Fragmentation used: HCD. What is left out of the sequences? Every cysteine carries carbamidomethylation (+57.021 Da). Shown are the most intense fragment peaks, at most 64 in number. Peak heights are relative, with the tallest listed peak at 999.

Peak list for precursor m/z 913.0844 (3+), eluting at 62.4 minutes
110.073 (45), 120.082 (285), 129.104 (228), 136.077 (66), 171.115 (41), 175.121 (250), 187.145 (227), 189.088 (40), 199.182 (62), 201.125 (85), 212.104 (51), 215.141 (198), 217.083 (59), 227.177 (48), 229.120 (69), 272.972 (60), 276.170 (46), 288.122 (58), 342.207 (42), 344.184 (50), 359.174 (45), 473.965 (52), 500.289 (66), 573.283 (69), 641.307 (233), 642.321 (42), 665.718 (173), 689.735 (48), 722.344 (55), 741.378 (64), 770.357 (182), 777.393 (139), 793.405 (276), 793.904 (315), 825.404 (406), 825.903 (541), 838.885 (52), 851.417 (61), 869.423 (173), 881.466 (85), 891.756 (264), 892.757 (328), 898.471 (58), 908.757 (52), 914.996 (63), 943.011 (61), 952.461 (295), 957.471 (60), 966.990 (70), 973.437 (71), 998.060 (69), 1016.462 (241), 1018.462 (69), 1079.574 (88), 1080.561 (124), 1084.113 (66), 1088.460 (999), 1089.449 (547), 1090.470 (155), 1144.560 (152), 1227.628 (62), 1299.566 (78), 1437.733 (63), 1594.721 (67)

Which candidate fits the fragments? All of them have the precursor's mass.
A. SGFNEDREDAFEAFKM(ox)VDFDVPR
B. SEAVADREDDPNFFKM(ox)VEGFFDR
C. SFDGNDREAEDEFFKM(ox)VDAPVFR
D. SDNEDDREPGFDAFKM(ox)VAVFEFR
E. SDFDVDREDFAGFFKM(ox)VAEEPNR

Answer: B (SEAVADREDDPNFFKM(ox)VEGFFDR).

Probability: 99%
Matched peaks: 120.082 [immonium F], 175.121 [y(1)], 189.088 [a(2)], 217.083 [b(2)], 288.122 [b(3)], 359.174 [internal-PNF], 641.307 [y(5)], 770.357 [y(6)], 793.405 [y(13)-CH4SO++], 793.904 [y(13)-CH4SO++ isotope], 825.404 [y(13)++], 825.903 [y(13)++ isotope], 851.417 [y(7)-H2O], 869.423 [y(7)], 891.756 [precursor-CH4SO+++], 952.461 [y(8)-CH4SO], 973.437 [b(9)], 1016.462 [y(8)], 1080.561 [y(9)-CH4SO], 1088.460 [b(10)], 1144.560 [y(9)], 1227.628 [y(10)-CH4SO], 1299.566 [b(12)]